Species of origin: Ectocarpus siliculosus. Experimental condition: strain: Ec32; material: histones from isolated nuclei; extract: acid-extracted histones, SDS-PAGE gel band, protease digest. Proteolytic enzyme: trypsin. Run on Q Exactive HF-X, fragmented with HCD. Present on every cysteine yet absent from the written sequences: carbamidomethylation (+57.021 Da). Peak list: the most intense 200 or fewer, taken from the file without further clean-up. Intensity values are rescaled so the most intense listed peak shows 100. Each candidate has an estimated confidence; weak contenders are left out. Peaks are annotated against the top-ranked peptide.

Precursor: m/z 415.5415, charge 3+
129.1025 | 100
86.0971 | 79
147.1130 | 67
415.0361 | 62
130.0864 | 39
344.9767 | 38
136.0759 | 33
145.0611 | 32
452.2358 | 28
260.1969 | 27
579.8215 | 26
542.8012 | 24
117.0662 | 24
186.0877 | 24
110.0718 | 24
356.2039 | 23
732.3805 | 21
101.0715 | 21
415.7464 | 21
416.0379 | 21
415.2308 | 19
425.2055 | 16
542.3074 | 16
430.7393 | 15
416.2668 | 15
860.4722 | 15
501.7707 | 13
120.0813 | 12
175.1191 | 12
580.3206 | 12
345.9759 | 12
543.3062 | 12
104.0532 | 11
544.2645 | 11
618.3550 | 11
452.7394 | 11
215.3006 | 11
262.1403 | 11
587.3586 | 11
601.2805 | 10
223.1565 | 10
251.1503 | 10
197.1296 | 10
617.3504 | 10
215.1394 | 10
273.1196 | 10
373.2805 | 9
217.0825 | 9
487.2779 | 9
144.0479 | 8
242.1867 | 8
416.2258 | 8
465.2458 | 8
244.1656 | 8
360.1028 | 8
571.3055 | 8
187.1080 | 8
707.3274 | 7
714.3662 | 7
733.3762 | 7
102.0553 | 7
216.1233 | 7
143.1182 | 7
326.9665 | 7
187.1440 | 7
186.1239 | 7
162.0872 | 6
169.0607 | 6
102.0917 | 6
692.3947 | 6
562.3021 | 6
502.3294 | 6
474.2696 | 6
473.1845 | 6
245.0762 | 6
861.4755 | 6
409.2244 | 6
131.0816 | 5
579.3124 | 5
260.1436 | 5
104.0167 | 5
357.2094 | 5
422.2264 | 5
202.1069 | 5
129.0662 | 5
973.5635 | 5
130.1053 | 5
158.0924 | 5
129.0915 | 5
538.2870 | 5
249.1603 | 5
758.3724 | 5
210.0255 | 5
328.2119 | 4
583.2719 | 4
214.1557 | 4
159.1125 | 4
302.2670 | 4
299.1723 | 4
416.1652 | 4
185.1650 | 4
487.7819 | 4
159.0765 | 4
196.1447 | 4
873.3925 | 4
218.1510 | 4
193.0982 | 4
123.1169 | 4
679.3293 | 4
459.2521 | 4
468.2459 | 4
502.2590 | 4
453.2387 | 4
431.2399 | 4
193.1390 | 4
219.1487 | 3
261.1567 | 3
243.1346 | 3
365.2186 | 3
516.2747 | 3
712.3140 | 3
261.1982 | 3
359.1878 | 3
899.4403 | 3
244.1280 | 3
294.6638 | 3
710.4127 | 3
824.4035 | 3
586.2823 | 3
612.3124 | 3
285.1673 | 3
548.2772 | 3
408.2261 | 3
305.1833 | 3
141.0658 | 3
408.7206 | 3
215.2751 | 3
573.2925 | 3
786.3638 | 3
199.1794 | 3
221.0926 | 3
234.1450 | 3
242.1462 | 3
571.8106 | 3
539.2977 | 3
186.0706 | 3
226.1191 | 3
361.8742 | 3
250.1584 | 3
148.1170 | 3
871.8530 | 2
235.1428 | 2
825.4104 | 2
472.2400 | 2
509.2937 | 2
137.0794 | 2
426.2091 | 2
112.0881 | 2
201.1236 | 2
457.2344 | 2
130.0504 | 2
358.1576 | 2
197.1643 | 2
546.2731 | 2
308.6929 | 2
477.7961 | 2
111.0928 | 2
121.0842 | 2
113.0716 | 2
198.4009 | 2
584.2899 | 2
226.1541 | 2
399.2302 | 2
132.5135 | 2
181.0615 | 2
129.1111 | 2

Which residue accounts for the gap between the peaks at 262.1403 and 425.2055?
The residue matching the gap of 163.0652 is tyrosine (Y), residue mass 163.0633.

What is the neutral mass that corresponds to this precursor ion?
The expression (m/z − 1.00728) × 3 evaluates to 1243.603 Da.

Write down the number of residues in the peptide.
Peptide length = 10 residues.

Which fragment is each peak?
129.1025: y1-H2O | 86.0971: immonium L/I | 147.1130: y1 | 130.0864: y1-NH3 | 136.0759: immonium Y | 356.2039: b3 | 101.0715: immonium Q | 425.2055: y3 | 104.0532: immonium M | 544.2645: b5 | 262.1403: y2 | 707.3274: b6 | 357.2094: b3+i | 538.2870: y4 | 758.3724: y6 | 328.2119: a3 | 516.2747: a5 | 244.1280: b4(2+) | 285.1673: b2 | 148.1170: y1+i | 137.0794: immonium Y+i | 426.2091: y3+i | 112.0881: immonium R-NH3 | 129.1111: a1

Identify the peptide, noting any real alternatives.
RQAMGYIYDK - secure, 99%
Probable co-eluting peptide: SGQIKDDEILK, charge 3, m/z 415.89; its peaks: 145.0611: b2 | 260.1969: y2 | 273.1196: b3 | 373.2805: y3 | 617.3504: y5 | 732.3805: y6 | 860.4722: y7 | 873.3925: b8